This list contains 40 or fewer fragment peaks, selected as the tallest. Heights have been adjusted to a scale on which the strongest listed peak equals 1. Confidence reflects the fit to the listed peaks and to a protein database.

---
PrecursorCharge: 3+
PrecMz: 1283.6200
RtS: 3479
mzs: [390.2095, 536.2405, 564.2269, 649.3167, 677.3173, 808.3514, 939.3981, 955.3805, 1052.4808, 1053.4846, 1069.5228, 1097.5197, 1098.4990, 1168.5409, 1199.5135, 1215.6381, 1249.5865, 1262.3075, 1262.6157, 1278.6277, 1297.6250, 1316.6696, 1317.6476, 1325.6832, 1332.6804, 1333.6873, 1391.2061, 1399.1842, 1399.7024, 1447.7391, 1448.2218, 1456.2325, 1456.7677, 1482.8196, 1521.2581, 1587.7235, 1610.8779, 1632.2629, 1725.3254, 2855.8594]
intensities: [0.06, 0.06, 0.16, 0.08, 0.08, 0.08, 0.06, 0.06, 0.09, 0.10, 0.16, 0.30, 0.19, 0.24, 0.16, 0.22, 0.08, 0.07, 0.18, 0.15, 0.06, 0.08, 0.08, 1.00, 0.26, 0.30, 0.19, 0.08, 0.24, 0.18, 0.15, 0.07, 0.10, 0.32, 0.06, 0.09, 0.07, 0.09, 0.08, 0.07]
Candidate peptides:
1. SPSEYLMMLM[Oxidation]PPSQEEEKDKPVAPSNVLSMAQLR | 70%
2. SPSEYLMM[Oxidation]LMPPSQEEEKDKPVAPSNVLSMAQLR | 20%
Peak assignments (top candidate):
  564.2269 b5
  649.3167 a6
  677.3173 b6
  808.3514 b7
  939.3981 b8
  1052.4808 b9
  1053.4846 b18-H2O²⁺
  1199.5135 b10
  1215.6381 y11
  1316.6696 y24-H2O²⁺
  1325.6832 y24²⁺
  1399.1842 y25²⁺
  1482.8196 y14
  1521.2581 y27²⁺
  1610.8779 y15

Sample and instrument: The material is from Homo sapiens. The peptides come from proteins digested with trypsin. Note that fragmentation was by HCD.